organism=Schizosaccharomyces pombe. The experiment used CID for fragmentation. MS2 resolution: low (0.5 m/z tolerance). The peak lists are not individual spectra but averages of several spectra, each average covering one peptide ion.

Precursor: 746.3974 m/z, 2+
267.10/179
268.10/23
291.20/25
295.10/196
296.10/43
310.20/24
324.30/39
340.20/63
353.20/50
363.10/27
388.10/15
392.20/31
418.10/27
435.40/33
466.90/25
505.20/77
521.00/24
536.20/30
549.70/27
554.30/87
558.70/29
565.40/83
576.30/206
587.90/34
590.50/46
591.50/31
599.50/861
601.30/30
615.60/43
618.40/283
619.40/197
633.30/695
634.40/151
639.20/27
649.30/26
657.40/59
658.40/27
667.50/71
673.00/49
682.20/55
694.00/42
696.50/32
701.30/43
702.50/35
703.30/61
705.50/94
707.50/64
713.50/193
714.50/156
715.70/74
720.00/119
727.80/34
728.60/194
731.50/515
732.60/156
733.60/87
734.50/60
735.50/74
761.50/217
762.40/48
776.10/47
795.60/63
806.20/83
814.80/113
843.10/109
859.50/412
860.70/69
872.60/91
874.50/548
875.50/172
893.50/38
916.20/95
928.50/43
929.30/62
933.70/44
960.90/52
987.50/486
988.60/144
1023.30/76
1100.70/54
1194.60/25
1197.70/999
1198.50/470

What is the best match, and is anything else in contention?
1. M[Oxidation]FPILIQGPTSSGK, 99%

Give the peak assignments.
267.10 a2
291.20 y3
295.10 b2
392.20 b3
505.20 b4
576.30 y6
599.50 y12^2
618.40 b5
633.30 y7
634.40 y7 iso1
713.50 b6-H2O
731.50 b6
732.60 b6 iso1
761.50 y8
762.40 y8 iso1
859.50 b7
874.50 y9
875.50 y9 iso1
987.50 y10
988.60 y10 iso1
1100.70 y11
1197.70 y12
1198.50 y12 iso1